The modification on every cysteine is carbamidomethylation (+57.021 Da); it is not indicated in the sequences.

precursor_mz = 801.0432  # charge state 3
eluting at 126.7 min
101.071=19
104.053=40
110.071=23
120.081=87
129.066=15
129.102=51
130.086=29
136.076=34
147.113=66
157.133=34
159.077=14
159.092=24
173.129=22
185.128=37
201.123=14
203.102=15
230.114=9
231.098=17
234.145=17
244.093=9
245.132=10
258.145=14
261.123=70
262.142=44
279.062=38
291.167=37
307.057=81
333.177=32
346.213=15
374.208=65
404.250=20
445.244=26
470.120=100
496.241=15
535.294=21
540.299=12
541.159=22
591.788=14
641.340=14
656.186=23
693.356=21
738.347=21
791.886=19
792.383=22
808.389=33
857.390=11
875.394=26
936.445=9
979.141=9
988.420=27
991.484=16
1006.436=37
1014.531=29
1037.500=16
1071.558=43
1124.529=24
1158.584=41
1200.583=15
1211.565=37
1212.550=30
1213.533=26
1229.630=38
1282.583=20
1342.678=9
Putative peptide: LASGTMDAQMLASSTQDSAMLGSK (high)
Modified residues: none
Chemical formula: C96H165N27O38S3
Calculated monoisotopic mass: 2400.0971 Da
Matched intensity: 35%
Organism: Homo sapiens
Observed mass: 2400.108 Da
Matched peaks: 147.113 is y1; 234.145 is y2; 291.167 is y3; 404.250 is y4; 535.294 is y5; 693.356 is y7; 808.389 is y8; 936.445 is y9; 1037.500 is y10; 1124.529 is y11; 1211.565 is y12; 1282.583 is y13; 185.128 is b2; 875.394 is b9; 1006.436 is b10; 129.102 is y1-H2O; 130.086 is y1-NH3; 857.390 is b9-H2O; 988.420 is b10-H2O; 157.133 is a2; 258.145 is internal-LGS; 101.071 is immonium Q; 104.053 is immonium M

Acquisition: Origin (species): Homo sapiens. Sample conditions: method: Q Exactive, LC-MS/MS. Note that fragmentation was by HCD.